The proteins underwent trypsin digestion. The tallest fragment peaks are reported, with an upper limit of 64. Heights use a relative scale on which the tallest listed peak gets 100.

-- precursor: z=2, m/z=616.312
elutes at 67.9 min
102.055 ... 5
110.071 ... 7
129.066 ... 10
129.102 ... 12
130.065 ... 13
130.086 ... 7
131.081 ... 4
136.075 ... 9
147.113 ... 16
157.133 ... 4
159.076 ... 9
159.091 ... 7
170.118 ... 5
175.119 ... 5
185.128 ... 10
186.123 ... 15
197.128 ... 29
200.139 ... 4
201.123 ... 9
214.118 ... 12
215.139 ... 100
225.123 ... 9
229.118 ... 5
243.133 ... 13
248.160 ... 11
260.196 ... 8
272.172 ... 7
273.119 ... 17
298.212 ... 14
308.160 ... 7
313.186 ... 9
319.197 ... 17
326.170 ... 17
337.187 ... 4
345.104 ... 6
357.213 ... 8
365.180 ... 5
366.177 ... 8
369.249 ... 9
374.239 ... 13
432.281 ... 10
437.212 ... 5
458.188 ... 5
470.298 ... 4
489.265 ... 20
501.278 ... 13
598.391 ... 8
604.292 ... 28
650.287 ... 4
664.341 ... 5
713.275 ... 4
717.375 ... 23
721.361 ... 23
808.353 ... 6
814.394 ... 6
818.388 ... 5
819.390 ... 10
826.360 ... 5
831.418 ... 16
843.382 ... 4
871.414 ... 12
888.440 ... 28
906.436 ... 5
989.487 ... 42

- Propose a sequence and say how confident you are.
  EITGNLDDNIK (99%)

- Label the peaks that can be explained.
  147.113: y1
260.196: y2
374.239: y3
489.265: y4
604.292: y5
717.375: y6
831.418: y7
888.440: y8
989.487: y9
243.133: b2
129.102: y1-18
130.086: y1-17
357.213: y3-17
814.394: y7-17
871.414: y8-17
225.123: b2-18
326.170: b3-18
102.055: a1
215.139: a2
131.081: int TG-28
159.076: int TG
201.123: int LD-28
229.118: int LD
273.119: int TGN
345.104: int DDN
458.188: int NLDD

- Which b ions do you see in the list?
  b2.

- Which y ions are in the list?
  y1, y2, y3, y4, y5, y6, y7, y8 and y9.

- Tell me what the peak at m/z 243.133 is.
  What appears at m/z 243.133 is b2, namely the first 2 residues (EI), charge 1+.

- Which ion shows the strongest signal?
  Peak m/z 215.139 -> a2: the first 2 residues (EI), charge 1+, minus CO.